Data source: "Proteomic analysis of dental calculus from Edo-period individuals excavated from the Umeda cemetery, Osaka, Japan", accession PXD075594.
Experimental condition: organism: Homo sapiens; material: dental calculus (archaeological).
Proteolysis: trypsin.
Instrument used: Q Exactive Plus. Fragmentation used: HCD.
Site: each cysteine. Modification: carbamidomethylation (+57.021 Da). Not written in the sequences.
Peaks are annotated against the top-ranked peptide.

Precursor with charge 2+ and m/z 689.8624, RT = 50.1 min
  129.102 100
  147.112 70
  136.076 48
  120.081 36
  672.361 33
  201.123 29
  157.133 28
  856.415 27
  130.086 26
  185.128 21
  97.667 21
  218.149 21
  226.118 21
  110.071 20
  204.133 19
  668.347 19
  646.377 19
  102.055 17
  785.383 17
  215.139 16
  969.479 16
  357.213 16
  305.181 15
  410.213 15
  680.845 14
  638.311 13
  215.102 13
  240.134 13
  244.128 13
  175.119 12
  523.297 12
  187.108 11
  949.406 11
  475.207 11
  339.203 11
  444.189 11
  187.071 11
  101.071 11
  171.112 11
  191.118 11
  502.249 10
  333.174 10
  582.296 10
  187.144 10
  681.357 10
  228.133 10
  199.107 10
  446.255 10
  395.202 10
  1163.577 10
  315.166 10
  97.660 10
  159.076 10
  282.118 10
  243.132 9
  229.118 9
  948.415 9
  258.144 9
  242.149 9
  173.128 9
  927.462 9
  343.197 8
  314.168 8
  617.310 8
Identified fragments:
ion	m/z
y1-H2O	129.102
y1	147.112
imm F	120.081
y2-NH3	201.123
y8	856.415
y1-NH3	130.086
y2	218.149
imm H	110.071
imm E	102.055
y7	785.383
y3	305.181
b4	410.213
y6	638.311
b5	523.297
y11^2	582.296
b2-NH3	199.107
int SGHL	395.202
y11	1163.577
int SGH	282.118
b9	927.462
Top candidate: KSGHLAFGEFSAK
Confidence: almost certain
Could also be: none
Chemical formula: C63H95N17O18; Share of listed intensity explained: 44%; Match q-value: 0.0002; Order not fixed by the main ion series: K1-S2, G3-H4, G8-E9